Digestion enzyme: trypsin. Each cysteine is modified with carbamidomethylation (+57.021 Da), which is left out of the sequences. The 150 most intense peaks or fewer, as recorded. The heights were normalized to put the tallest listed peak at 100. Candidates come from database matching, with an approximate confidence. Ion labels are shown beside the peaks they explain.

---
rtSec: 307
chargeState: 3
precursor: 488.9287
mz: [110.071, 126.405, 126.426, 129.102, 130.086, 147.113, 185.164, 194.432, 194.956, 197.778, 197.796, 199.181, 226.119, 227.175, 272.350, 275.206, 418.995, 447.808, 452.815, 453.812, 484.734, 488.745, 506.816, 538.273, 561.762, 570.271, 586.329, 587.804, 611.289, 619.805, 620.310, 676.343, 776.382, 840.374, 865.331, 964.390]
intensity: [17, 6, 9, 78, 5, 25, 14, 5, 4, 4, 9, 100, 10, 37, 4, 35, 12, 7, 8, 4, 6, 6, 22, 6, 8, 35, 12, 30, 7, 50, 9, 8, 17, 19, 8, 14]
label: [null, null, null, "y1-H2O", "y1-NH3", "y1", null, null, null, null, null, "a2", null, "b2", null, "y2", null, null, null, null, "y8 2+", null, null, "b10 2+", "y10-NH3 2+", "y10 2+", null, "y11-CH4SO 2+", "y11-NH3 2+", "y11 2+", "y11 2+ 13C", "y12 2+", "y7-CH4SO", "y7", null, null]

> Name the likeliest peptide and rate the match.
LLVGNKSDM[Oxidation]TDKK
Confidence: firm